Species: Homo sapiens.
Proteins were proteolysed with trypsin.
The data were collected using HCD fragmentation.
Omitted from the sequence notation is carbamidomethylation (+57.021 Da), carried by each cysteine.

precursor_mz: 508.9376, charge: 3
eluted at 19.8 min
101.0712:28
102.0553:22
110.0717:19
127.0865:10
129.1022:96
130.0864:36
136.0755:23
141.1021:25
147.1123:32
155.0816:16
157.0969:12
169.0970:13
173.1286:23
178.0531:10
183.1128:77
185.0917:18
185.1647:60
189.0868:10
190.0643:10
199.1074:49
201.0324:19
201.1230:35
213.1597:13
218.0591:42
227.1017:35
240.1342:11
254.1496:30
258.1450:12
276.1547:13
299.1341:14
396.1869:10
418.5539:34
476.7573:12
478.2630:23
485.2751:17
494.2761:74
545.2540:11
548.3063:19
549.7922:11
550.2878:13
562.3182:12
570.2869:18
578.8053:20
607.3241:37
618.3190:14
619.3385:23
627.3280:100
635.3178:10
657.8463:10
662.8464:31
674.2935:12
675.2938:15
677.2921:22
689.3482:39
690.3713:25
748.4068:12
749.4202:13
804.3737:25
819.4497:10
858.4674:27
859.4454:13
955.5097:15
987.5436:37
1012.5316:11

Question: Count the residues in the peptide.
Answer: Its length is 17 residues.

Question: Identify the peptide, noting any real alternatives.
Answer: VTAPGSGPPAAASGKEK
Confidence: 0.99

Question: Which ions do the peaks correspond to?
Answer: 102.0553 Imm-E; 129.1022 y_1-H2O+; 130.0864 y_1-NH3+; 147.1123 y_1+; 173.1286 a_2+; 183.1128 b_2-H2O+; 201.1230 b_2+; 240.1342 int PAA; 254.1496 b_3-H2O+; 258.1450 y_2-H2O+; 276.1547 y_2+; 299.1341 int PGSG; 396.1869 int PGSGP; 418.5539 y_14+++; 478.2630 y_10++; 548.3063 y_5+; 550.2878 y_12++; 570.2869 b_7+; 578.8053 y_13++; 618.3190 y_14-H2O++; 619.3385 y_6+; 627.3280 y_14++; 662.8464 y_15++; 690.3713 y_7+; 858.4674 y_9+; 955.5097 y_10+; 1012.5316 y_11+